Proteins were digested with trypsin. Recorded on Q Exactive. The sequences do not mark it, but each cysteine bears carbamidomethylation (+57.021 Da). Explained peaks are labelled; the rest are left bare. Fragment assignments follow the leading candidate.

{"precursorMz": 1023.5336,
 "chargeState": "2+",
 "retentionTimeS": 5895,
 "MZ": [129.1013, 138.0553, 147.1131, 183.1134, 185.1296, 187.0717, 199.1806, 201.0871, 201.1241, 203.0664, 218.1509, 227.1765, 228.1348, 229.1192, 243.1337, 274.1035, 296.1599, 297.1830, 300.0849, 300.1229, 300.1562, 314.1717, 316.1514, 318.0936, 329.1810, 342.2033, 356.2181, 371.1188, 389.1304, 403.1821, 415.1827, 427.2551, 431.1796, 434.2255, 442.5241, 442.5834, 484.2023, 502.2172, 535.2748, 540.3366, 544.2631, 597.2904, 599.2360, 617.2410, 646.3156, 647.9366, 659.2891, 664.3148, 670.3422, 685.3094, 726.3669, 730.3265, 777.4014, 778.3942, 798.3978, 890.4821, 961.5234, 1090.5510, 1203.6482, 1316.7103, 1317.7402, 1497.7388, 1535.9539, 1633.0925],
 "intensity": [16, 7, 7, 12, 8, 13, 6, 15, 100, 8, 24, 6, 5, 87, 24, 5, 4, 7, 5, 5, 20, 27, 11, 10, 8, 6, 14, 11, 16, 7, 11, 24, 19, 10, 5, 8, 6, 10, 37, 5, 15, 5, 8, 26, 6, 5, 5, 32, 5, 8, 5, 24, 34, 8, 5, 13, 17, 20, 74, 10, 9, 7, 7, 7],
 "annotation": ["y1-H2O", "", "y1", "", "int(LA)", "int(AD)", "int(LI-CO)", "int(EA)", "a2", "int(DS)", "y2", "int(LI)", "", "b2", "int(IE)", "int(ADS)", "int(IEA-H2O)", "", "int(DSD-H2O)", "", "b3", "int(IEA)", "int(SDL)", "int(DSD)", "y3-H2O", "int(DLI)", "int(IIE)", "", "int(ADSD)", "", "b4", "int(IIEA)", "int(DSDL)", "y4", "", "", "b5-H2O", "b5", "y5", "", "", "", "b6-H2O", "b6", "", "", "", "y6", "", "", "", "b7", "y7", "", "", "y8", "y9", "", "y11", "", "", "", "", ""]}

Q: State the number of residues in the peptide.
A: Peptide length = 19 residues.

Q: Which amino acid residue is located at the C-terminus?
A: K, lysine.

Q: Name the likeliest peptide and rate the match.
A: DLADSDLIIEAILETSEAK (prob. 99%)